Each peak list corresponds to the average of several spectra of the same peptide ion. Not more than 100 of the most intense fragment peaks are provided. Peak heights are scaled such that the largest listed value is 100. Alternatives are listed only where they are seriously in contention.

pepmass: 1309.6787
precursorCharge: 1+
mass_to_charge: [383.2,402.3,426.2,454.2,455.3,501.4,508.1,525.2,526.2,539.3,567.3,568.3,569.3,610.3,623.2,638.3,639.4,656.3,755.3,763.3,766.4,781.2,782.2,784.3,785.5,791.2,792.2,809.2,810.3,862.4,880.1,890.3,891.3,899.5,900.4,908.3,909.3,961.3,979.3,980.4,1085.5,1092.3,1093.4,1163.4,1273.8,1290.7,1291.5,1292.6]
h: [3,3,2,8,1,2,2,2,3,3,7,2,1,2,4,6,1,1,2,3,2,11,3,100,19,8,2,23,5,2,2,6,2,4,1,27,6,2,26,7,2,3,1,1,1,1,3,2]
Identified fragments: 784.3: y7 | 899.5: y8 | 809.2: b7 | 908.3: b8 | 979.3: b9 | 791.2: b7-H2O | 890.3: b8-H2O | 961.3: b9-H2O | 781.2: a7 | 810.3: b7 iso1 | 900.4: y8 iso1 | 909.3: b8 iso1 | 980.4: b9 iso1
Top hit: Q[Gln->pyro-Glu]LGEDPWVAIAK 0.99
Monoisotopic mass: 1308.6714 Da; Explained intensity: 69%; Bond coverage: 5 of 11

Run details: The origin of the sample is Escherichia coli. Dissociation method: CID. The fragment scans are low resolution (about ±0.5 m/z).